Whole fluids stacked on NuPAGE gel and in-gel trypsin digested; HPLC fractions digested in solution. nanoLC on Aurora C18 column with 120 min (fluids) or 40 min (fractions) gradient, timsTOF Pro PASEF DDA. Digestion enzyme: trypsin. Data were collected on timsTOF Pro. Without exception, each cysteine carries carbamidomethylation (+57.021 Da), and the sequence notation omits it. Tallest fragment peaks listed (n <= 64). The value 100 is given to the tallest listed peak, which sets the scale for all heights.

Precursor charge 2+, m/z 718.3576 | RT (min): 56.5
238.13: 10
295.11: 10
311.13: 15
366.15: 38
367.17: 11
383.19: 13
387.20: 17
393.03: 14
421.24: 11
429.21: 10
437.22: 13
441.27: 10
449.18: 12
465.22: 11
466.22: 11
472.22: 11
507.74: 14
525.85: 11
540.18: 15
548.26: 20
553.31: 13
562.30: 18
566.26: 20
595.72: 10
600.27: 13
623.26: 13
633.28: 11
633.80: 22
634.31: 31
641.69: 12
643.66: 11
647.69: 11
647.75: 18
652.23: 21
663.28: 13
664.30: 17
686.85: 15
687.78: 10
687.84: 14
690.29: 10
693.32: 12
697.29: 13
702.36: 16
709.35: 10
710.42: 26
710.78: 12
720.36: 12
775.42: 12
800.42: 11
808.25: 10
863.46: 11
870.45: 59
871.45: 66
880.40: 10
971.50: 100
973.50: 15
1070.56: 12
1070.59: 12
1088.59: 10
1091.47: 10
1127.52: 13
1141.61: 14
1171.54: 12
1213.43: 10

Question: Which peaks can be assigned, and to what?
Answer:
702.36: y6
387.20: y7^2 +A
870.45: y8 +P
971.50: y9 +T
1070.56: y10 +V
1141.61: y11 +A
295.11: b2 +M(ox)F
366.15: b3 +A
465.22: b4 +V
566.26: b5 +T
553.31: y5-18
562.30: y11-18^2
548.26: b5-18
437.22: a4
709.35: p-18^2

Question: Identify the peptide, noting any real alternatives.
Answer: M(ox)FAVTPAMAPVER (near certain)

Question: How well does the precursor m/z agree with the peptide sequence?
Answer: Calc. m/z 718.3572, error +0.5 ppm.